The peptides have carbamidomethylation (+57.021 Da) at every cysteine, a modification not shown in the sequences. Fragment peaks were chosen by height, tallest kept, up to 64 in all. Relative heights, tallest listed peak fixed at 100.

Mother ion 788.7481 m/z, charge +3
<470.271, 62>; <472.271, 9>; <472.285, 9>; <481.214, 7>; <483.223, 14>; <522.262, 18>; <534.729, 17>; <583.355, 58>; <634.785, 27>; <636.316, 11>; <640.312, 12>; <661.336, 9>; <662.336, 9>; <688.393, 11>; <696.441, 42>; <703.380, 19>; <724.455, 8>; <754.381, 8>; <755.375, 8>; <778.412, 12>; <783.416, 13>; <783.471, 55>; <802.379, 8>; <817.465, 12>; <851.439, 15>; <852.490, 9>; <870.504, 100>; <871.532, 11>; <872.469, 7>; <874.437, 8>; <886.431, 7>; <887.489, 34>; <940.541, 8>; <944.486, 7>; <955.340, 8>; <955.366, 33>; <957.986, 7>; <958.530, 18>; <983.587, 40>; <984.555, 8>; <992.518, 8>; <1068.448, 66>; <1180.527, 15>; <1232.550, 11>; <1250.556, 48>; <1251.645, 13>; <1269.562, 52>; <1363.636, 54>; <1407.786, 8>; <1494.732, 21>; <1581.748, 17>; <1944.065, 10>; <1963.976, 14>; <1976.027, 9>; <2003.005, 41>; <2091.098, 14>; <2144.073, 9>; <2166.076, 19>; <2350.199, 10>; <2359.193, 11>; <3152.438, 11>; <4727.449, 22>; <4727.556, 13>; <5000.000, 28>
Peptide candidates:
#1 YPGYMNNDLISLISSLIPTPR (90%)
Modifications: none; Theoretical neutral mass: 2363.2195 Da; Mass error: +1.2 ppm; Explained intensity: 47%; Cleavages seen: 9 of 20
Ions assigned:
470.271  y4
481.214  b4
583.355  y5
696.441  y6
783.471  y7
852.490  y8-H2O
870.504  y8
955.366  b8
983.587  y9
1068.448  b9
1250.556  b11-H2O
1363.636  b12-H2O
1494.732  b13
1581.748  b14

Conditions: The sample under study is from Adineta vaga. Recorded for this sample: material: whole animal soluble protein extract. The digesting enzyme was trypsin. Analysis was carried out on timsTOF Pro.